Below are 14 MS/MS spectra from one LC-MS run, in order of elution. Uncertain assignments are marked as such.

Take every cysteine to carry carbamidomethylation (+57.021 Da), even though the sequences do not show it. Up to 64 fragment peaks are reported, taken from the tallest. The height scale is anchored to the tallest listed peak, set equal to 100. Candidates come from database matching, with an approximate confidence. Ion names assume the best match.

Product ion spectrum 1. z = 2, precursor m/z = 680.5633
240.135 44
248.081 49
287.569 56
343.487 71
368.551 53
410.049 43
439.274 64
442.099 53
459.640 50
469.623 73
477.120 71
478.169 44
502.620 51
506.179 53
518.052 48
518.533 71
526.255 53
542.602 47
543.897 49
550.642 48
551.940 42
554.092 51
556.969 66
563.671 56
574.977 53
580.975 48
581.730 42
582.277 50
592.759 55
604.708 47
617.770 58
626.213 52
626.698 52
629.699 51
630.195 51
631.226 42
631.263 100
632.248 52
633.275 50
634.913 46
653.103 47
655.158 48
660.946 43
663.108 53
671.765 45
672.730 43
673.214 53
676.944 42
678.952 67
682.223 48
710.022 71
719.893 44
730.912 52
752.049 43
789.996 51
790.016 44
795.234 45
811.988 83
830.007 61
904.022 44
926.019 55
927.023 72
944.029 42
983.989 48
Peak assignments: nothing assigned
Proposed peptides: none found

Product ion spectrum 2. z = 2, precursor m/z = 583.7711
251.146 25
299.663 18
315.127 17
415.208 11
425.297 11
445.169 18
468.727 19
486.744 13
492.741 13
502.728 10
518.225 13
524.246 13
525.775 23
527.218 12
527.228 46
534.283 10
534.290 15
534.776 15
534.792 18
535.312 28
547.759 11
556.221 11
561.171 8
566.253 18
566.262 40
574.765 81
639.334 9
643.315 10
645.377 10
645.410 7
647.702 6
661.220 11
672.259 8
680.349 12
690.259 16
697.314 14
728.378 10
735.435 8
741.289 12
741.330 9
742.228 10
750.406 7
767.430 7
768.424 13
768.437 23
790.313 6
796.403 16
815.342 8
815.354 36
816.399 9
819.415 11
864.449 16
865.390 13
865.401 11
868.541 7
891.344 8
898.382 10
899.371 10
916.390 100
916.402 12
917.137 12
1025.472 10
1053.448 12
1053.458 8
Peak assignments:
251.146 b2
518.225 y8-H2O++
524.246 b5
527.228 y8++
534.776 prec-H3PO4++
574.765 prec-H2O++
680.349 b6
741.289 y5-NH3
815.342 y6
898.382 y7-H2O
899.371 y7-NH3
916.390 y7
1053.448 y8
Proposed peptides:
  IHTGDRPY[Phospho]K 75%
  another sequence or form 25%

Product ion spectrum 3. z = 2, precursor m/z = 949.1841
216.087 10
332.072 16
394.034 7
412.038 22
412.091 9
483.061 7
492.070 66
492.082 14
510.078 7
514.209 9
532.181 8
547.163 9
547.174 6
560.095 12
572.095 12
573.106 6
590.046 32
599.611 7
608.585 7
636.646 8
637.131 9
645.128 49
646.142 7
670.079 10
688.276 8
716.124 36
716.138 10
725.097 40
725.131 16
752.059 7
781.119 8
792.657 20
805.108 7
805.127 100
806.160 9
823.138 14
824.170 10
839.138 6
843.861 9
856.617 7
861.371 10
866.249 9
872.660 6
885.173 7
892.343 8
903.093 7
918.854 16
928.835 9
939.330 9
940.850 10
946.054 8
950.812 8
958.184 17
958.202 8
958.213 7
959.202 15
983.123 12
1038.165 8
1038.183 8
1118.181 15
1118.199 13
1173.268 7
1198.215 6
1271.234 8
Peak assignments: nothing assigned
Proposed peptides: no confident match

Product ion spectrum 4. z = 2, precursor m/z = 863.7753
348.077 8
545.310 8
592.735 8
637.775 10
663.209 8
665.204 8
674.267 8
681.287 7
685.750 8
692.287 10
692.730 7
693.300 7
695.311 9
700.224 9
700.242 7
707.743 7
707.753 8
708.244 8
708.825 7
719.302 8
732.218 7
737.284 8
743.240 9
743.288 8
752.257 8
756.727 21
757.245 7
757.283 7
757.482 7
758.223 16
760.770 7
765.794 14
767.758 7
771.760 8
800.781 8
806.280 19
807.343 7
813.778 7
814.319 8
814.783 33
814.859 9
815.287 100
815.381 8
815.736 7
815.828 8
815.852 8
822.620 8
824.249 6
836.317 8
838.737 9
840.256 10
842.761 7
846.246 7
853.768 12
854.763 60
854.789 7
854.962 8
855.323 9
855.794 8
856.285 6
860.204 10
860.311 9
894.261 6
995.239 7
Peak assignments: nothing assigned
Proposed peptides: unassigned

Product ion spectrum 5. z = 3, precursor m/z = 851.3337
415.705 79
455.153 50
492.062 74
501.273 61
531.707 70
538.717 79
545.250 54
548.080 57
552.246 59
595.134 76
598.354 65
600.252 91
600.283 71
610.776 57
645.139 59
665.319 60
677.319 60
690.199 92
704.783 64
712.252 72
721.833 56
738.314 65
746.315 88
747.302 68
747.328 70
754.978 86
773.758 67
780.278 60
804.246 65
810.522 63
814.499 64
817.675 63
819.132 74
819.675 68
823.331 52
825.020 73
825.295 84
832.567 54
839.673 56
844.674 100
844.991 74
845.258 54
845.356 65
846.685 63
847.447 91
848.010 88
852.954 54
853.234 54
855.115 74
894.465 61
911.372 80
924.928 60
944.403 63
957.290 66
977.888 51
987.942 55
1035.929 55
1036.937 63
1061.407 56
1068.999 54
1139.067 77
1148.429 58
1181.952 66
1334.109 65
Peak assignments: nothing assigned
Proposed peptides: unidentified

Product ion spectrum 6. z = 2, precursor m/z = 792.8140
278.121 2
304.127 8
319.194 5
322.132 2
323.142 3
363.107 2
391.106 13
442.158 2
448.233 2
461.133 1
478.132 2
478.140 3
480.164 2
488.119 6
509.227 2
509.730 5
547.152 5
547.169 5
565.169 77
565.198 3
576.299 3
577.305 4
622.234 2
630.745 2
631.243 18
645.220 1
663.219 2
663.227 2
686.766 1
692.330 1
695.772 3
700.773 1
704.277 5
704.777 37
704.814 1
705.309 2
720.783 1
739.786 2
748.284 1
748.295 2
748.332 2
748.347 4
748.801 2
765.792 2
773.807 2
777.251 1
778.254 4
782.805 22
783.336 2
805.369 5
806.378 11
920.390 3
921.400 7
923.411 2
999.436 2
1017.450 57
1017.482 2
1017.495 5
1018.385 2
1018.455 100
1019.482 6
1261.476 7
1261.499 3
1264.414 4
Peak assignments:
577.305 y5
692.330 y6
923.411 y8
Proposed peptides:
  IT[Phospho]ST[Phospho]VACDMDLAK 15%
  ITS[Phospho]T[Phospho]VACDMDLAK 10%
  another sequence or form 75%
Same sequence; the site is what is uncertain.

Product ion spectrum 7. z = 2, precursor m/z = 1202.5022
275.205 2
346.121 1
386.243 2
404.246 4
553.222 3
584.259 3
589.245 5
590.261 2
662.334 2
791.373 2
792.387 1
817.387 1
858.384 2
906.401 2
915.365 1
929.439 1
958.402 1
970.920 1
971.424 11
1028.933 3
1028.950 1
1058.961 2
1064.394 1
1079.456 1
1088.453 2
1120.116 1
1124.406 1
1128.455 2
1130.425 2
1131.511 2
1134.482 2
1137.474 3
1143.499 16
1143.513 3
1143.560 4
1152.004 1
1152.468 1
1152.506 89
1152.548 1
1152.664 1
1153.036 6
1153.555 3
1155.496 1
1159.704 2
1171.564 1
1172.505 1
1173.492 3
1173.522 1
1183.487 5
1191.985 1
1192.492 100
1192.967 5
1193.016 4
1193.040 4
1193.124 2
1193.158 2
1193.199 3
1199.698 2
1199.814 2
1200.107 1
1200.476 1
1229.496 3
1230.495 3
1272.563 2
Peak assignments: nothing assigned
Proposed peptides: no peptide assigned

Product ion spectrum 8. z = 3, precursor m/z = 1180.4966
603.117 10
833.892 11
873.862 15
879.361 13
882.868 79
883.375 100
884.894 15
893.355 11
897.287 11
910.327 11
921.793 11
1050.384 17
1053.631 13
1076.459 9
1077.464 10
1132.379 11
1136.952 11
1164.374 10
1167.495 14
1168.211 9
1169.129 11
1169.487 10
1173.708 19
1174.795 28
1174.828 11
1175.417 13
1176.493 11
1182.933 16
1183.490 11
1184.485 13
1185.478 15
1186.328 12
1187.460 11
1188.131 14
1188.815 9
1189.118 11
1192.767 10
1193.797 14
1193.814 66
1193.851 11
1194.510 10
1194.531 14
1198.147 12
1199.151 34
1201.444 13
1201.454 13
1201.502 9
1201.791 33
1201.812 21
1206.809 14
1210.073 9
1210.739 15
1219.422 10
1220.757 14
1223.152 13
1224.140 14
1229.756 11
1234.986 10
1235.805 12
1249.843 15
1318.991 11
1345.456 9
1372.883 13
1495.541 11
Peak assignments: nothing assigned
Proposed peptides: no confident match

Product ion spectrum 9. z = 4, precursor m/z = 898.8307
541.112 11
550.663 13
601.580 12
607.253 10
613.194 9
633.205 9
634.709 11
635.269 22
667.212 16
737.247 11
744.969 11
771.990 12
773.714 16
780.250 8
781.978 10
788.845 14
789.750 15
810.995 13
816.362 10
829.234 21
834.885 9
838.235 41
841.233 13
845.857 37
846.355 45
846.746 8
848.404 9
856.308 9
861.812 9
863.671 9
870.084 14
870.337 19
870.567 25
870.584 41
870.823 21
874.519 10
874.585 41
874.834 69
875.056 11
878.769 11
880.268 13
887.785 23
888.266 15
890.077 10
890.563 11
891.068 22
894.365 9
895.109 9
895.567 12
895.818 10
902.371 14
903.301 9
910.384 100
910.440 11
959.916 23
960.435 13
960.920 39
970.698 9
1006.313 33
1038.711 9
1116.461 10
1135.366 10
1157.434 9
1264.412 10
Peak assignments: nothing assigned
Proposed peptides: unknown

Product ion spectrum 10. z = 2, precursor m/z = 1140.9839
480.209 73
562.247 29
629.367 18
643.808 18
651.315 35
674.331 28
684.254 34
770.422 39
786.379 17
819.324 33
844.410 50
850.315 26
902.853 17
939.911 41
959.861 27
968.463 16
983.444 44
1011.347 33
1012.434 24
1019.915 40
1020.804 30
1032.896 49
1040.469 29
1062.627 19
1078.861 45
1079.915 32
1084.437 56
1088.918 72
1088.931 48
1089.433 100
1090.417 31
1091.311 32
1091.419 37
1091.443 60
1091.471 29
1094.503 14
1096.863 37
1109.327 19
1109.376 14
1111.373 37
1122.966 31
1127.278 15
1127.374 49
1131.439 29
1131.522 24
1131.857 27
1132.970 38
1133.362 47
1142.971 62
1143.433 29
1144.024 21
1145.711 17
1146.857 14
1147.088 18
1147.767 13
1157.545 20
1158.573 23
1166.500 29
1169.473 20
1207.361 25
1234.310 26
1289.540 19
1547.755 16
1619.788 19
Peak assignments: nothing assigned
Proposed peptides: none found

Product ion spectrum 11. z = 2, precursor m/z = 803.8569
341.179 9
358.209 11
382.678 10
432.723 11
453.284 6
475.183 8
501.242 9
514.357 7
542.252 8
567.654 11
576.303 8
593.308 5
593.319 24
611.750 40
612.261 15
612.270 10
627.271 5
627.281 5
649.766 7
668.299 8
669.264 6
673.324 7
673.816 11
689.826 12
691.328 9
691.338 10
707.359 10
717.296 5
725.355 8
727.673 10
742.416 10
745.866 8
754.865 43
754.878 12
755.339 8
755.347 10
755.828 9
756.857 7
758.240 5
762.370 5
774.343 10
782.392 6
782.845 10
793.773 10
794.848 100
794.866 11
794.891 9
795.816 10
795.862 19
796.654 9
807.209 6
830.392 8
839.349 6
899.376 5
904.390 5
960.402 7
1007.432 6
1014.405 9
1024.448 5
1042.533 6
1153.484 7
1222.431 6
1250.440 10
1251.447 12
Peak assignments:
432.723 y6++
593.319 y4
611.750 y8++
669.264 y9++
691.328 y5-NH3
717.296 y10-NH3++
754.865 prec-H3PO4++
794.848 prec-H2O++
899.376 b7
1014.405 b8
1153.484 b9-NH3
Proposed peptides:
  GVIDY[Phospho]DRDRFDR 45%
  another sequence or form 55%

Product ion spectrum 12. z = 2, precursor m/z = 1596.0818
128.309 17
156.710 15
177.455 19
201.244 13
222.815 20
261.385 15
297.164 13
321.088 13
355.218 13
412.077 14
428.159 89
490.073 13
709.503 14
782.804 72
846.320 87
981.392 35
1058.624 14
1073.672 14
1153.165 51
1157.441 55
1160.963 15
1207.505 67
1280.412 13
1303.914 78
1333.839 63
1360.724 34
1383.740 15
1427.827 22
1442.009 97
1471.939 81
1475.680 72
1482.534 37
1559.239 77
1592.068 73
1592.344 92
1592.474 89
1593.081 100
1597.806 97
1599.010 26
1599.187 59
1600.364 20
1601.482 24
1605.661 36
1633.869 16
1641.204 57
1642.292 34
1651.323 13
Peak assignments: nothing assigned
Proposed peptides: unknown

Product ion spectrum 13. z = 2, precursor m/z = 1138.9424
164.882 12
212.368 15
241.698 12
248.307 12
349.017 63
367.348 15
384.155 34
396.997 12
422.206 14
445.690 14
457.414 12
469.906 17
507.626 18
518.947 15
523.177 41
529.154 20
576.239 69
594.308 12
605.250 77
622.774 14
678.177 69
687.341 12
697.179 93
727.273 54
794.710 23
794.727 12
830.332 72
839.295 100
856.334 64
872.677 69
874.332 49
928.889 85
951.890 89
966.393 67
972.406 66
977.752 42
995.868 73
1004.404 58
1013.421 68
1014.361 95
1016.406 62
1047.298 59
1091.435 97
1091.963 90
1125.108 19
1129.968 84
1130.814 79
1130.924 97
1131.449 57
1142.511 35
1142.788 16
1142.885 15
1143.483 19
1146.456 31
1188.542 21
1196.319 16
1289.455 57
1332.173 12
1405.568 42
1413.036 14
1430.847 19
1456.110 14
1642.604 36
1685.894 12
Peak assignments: nothing assigned
Proposed peptides: no peptide assigned

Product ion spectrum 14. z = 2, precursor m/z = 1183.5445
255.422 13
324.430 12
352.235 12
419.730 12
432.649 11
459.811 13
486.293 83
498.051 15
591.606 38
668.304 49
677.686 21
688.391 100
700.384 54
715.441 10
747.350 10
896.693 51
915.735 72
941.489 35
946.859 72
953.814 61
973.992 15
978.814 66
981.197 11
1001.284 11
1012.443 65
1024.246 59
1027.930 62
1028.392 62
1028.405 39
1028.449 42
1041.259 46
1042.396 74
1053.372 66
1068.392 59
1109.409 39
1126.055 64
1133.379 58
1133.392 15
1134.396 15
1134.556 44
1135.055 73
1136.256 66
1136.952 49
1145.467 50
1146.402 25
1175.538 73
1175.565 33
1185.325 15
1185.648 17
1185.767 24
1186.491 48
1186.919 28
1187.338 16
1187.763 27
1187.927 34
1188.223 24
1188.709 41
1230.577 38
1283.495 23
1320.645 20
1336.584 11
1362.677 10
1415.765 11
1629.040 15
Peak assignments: nothing assigned
Proposed peptides: none found

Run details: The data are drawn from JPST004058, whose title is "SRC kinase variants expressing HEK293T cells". Sample: Homo sapiens. Sample details: strain: HEK293T; material: cell lysate; extract: TiO2 phosphopeptide enrichment. Protease used: trypsin.